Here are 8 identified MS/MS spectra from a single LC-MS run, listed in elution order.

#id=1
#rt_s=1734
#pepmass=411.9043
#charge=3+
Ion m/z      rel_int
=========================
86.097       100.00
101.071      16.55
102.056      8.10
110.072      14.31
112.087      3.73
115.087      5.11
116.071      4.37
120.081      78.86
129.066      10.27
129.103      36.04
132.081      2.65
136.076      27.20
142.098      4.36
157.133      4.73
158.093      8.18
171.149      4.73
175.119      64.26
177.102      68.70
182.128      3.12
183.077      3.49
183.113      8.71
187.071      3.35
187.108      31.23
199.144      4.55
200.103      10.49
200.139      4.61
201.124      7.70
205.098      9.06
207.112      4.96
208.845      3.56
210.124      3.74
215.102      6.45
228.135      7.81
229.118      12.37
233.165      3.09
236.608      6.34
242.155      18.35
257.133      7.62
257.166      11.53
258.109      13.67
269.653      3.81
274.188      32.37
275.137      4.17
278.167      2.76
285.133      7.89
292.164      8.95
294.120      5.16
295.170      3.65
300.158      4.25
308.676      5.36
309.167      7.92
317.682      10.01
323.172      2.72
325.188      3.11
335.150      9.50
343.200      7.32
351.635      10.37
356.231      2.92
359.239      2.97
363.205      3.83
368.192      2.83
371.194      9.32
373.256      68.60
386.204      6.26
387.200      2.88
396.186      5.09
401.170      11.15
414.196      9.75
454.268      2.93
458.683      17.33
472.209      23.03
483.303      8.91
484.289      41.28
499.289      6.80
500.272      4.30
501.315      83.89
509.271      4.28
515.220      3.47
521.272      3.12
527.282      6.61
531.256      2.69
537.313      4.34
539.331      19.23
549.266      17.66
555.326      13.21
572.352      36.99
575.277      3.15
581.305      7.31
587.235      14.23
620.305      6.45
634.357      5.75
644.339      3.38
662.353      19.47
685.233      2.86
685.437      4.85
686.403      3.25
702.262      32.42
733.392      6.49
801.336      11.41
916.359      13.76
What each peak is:
mz,ion
175.12,y1
274.19,y2
373.26,y3
501.32,y4
572.35,y5
685.44,y6
292.16,b2
363.21,b3
549.27,b5
275.14,b5++
662.35,b6
733.39,b7
158.09,y1-NH3
356.23,y3-NH3
483.30,y4-H2O
484.29,y4-NH3
555.33,y5-NH3
278.17,y5-NH3++
531.26,b5-H2O
644.34,b6-H2O
521.27,a5
634.36,a6
129.07,int. AG
171.15,int. VV-CO
187.07,int. GE
199.14,int. VV
200.10,int. AQ
200.14,int. KA
228.14,int. QV
258.11,int. AGE
300.16,int. GEL
371.19,int. AGEL
386.20,int. KAGE
86.10,immonium L/I
101.07,immonium Q
102.06,immonium E
112.09,immonium R-NH3
136.08,immonium Y
Proposed peptide: YKAGELAQVVR (confident)

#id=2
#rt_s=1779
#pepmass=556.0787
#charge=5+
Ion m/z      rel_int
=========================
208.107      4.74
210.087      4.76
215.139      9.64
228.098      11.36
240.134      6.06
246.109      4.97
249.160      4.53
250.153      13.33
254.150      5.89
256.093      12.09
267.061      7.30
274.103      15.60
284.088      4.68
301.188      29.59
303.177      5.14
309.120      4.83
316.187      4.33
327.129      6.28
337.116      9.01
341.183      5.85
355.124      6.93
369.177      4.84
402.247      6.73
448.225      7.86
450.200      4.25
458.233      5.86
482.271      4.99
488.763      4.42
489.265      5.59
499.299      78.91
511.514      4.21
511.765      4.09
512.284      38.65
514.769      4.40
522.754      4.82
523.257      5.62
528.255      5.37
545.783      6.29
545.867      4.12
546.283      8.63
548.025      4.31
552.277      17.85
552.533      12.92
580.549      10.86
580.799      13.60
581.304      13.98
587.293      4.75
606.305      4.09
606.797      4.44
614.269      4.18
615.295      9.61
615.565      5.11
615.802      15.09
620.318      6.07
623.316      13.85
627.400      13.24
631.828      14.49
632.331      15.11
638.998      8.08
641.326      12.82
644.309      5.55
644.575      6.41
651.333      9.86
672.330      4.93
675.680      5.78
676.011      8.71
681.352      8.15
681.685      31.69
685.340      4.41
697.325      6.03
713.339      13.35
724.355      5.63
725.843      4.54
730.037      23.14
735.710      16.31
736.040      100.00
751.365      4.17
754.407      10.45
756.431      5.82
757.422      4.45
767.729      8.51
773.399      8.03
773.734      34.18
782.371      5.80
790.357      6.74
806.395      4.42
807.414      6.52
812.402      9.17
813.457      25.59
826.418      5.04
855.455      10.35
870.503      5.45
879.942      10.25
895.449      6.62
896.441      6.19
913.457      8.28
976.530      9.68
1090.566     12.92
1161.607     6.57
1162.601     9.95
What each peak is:
mz,ion
303.18,y2
402.25,y3
499.30,y4
250.15,y4++
627.40,y5
756.43,y6
813.46,y7
976.53,y8
488.76,y8++
1090.57,y9
545.78,y9++
1161.61,y10
581.30,y10++
631.83,y11++
681.35,y18+++
735.71,y19+++
773.40,y20+++
482.27,y4-NH3
284.09,b3-NH3
623.32,b11-H2O++
256.09,int. DGT-H2O
274.10,int. DGT
450.20,int. TANY
632.33,y11++ M+1
Proposed peptide: NADGTIYQRPFGGHTANYGEKPVQR (confident)

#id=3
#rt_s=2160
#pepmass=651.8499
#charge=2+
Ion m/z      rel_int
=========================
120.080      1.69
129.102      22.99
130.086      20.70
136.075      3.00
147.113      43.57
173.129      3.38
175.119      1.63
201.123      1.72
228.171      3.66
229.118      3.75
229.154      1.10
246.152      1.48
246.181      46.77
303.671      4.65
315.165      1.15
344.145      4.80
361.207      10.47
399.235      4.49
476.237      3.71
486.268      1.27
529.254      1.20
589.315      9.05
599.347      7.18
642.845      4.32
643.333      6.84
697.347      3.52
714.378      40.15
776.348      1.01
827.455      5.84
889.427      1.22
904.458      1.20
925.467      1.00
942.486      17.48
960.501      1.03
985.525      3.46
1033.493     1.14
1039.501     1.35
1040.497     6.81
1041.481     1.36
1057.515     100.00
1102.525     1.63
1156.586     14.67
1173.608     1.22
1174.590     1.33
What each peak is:
mz,ion
147.11,y1
246.18,y2
361.21,y3
476.24,y4
589.32,y5
904.46,y8
1033.49,y9
399.24,b3
486.27,b4
599.35,b5
714.38,b6
827.46,b7
942.49,b8
1057.52,b9
529.25,b9++
1156.59,b10
129.10,y1-H2O
130.09,y1-NH3
228.17,y2-H2O
229.15,y2-NH3
697.35,b6-NH3
925.47,b8-NH3
1039.50,b9-H2O
1040.50,b9-NH3
642.85,parent-H2O++
643.33,parent-NH3++
173.13,int. SL-CO
201.12,int. SL
229.12,int. LD
344.15,int. DID
Proposed peptide: RLESLDIDDVK (confident)

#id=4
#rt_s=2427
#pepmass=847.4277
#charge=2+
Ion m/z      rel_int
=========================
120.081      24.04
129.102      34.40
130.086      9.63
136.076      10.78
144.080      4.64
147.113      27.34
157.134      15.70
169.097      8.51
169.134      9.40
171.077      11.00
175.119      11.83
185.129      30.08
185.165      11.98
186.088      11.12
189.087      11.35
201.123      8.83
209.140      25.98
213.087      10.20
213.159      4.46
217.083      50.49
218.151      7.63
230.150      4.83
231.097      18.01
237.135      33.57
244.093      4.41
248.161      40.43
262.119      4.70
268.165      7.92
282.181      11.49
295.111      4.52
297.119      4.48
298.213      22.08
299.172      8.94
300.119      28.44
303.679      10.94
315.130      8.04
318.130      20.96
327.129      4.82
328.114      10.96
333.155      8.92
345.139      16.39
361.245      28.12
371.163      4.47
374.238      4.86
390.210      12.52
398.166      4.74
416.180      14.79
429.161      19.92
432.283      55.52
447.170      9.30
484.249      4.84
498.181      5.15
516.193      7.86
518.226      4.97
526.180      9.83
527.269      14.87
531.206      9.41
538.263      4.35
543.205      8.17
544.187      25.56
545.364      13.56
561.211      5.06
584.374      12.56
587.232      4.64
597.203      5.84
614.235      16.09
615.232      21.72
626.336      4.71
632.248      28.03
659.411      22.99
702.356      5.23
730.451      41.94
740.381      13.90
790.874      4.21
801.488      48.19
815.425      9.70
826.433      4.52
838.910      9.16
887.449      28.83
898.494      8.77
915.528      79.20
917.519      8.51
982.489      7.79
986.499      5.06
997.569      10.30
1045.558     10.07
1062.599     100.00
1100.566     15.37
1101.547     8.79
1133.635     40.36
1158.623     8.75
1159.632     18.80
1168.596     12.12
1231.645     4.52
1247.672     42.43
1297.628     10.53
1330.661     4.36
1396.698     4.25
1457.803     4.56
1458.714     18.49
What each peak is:
mz,ion
147.11,y1
248.16,y2
361.25,y3
432.28,y4
545.36,y5
659.41,y6
730.45,y7
801.49,y8
915.53,y9
1062.60,y10
1133.64,y11
1247.67,y12
217.08,b2
318.13,b3
447.17,b4
561.21,b5
632.25,b6
129.10,y1-H2O
130.09,y1-NH3
230.15,y2-H2O
898.49,y9-NH3
1045.56,y10-NH3
300.12,b3-H2O
429.16,b4-H2O
543.21,b5-H2O
544.19,b5-NH3
614.24,b6-H2O
615.23,b6-NH3
189.09,a2
838.91,parent-NH3++
157.13,int. IA-CO
185.13,int. IA
186.09,int. NA
213.09,int. TE-H2O
231.10,int. TE
244.09,int. EN
262.12,int. FN
297.12,int. ENA-H2O
298.21,int. IAL
299.17,int. ANI
315.13,int. ENA
327.13,int. TEN-H2O
333.16,int. NAF
345.14,int. TEN
416.18,int. TENA
120.08,immonium F
Proposed peptide: TDTENAFNAANIALTK (confident)

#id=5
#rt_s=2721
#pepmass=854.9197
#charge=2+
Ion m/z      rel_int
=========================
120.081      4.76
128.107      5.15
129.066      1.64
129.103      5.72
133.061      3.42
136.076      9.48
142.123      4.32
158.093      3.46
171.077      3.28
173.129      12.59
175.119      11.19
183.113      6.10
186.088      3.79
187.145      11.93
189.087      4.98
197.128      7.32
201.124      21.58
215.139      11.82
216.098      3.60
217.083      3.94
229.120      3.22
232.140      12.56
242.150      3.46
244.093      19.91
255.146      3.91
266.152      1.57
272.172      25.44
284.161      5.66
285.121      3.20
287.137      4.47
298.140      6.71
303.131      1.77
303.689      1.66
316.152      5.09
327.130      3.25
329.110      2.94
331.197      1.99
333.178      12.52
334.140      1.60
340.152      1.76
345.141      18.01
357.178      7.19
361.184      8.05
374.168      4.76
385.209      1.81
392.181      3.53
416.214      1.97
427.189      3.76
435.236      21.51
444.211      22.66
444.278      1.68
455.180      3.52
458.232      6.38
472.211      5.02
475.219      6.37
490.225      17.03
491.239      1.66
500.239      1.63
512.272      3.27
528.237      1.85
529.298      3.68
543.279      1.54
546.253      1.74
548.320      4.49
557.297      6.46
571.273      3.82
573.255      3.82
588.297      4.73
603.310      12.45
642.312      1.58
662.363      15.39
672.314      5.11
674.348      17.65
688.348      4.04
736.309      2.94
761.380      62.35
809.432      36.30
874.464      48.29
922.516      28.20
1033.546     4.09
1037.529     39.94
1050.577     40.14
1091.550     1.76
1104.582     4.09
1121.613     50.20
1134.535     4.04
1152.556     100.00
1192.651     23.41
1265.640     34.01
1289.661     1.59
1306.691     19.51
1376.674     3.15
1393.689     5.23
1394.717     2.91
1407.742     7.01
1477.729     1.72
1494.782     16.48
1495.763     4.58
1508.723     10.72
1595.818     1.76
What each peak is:
mz,ion
175.12,y1
232.14,y2
361.18,y3
490.23,y4
603.31,y5
674.35,y6
761.38,y7
874.46,y8
1037.53,y9
1152.56,y10
1265.64,y11
1393.69,y12
1508.72,y13
201.12,b2
316.15,b3
444.21,b4
557.30,b5
672.31,b6
158.09,y1-NH3
472.21,y4-H2O
1134.54,y10-H2O
1376.67,y12-NH3
688.35,y12-H2O++
183.11,b2-H2O
298.14,b3-H2O
173.13,a2
416.21,a4
529.30,a5
189.09,int. TD-CO
216.10,int. DQ-CO
217.08,int. TD
229.12,int. ID
242.15,int. QI
244.09,int. DQ
327.13,int. TDQ-H2O
345.14,int. TDQ
357.18,int. DQI
392.18,int. IDY
136.08,immonium Y
Proposed peptide: VTDQIDYLSAIEEGR (confident)
Looks chimeric with: ITSTNAAQIFNLYPR (2+), giving b2 215.14, y2 272.17, y3 435.24, y4 548.32, b6 588.30, y5 662.36, y6 809.43, y7 922.52, y8 1050.58, y9 1121.61, y10 1192.65, y11 1306.69, y12 1407.74, y13 1494.78, y14 1595.82

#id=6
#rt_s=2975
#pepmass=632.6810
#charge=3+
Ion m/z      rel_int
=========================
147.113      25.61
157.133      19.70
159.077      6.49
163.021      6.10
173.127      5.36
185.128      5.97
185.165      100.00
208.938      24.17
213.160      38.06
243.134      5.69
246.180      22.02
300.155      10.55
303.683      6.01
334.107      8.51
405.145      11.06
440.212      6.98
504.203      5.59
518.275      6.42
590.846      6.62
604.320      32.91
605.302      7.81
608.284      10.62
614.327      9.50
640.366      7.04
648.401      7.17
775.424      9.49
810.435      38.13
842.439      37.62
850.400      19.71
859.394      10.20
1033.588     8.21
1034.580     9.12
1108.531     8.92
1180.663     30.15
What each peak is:
mz,ion
147.11,y1
246.18,y2
648.40,y6
1033.59,y10
1180.66,y11
590.85,y11++
640.37,y12++
842.44,y16++
213.16,b2
810.44,y16-CH4SO++
185.17,a2
157.13,int. LA-CO
185.13,int. LA
300.16,int. LAD
334.11,int. ADM(+15.99)
405.15,int. ADM(+15.99)A
Proposed peptide: VLADM(+15.99)AVFDKAAFAAIVK (fairly confident)

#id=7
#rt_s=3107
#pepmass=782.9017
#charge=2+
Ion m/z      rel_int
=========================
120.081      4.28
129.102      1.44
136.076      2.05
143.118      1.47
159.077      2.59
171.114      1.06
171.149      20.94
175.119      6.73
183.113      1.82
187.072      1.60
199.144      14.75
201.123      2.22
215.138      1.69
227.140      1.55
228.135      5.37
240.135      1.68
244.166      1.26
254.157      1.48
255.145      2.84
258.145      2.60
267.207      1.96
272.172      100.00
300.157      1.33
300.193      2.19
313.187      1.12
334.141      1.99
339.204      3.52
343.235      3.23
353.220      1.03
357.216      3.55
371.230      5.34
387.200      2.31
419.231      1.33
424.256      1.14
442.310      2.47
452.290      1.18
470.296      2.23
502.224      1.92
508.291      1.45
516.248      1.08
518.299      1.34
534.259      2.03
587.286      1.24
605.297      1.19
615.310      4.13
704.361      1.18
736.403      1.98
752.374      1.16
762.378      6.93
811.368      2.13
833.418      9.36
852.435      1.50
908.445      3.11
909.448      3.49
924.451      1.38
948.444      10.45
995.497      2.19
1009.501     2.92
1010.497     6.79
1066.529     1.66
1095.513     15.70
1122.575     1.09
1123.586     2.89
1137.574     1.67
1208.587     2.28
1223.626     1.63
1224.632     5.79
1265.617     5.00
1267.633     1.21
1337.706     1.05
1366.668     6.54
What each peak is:
mz,ion
175.12,y1
272.17,y2
387.20,y3
502.22,y4
615.31,y5
762.38,y6
833.42,y7
948.44,y8
1095.51,y9
1208.59,y10
1265.62,y11
1366.67,y12
199.14,b2
300.19,b3
357.22,b4
470.30,b5
255.15,y2-NH3
339.20,b4-H2O
452.29,b5-H2O
171.15,a2
143.12,int. GL-CO
159.08,int. TG
171.11,int. GL
183.11,int. VT-H2O
187.07,int. DA
201.12,int. VT
240.14,int. VTG-H2O
258.15,int. VTG
334.14,int. FDA
371.23,int. VTGL
419.23,int. TGLF
120.08,immonium F
Proposed peptide: VVTGLFDAFIDDPR (confident)

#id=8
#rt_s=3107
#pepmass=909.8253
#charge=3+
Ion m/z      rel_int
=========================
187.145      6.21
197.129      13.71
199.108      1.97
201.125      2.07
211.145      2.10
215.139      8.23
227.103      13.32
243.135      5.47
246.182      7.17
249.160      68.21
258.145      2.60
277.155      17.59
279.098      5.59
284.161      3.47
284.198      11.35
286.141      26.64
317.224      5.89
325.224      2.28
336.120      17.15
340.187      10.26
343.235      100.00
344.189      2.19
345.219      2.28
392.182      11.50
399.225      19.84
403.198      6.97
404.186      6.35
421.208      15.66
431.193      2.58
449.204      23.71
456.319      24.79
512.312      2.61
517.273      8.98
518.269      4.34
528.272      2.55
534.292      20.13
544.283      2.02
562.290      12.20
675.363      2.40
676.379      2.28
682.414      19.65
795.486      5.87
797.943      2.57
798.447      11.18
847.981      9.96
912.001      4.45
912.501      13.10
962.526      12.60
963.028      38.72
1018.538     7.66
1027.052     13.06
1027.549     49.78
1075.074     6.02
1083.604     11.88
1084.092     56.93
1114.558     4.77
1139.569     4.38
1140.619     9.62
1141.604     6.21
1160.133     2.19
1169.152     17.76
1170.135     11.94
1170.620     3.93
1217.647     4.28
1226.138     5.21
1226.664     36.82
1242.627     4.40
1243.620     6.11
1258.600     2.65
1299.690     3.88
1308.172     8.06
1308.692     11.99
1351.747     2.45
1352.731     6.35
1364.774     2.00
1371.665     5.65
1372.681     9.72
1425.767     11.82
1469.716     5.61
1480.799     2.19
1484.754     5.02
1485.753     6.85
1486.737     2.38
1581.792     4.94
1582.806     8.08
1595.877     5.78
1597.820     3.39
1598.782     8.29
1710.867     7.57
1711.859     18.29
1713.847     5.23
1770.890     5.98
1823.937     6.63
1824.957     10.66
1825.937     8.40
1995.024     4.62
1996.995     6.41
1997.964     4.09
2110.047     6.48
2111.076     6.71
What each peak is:
mz,ion
246.18,y2
343.24,y3
456.32,y4
682.41,y6
797.94,y14++
912.00,y16++
962.53,y17++
1027.05,y18++
277.16,b2
392.18,b3
449.20,b4
562.29,b5
325.22,y3-H2O
1018.54,y18-NH3++
1075.07,y19-NH3++
1160.13,y21-NH3++
1217.65,y22-NH3++
431.19,b4-H2O
544.28,b5-H2O
249.16,a2
421.21,a4
534.29,a5
284.20,int. GLL
286.14,int. DGL
336.12,int. YDG
340.19,int. ELP
399.23,int. DGLL
Proposed peptide: IYDGLLETEVTEVQRGELPEIPVK (confident)

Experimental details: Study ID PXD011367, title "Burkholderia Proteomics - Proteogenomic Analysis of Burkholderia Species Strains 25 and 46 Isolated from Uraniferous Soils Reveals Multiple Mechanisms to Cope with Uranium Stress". Organism: Burkholderia sp. H5.7(2011). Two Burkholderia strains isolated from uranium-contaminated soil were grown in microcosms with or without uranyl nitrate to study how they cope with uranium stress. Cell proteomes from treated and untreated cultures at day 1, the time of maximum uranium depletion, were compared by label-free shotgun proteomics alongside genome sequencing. Conditions of this sample: strain: SRS-46; genome: SAMN08567954; material: cells; treatment: untreated (no uranium); dose: 0 µM uranium; time: 1 day; medium: 4 M medium with 0.04% yeast extract. Digestion of the proteins employed trypsin. Analysis was carried out on Q Exactive.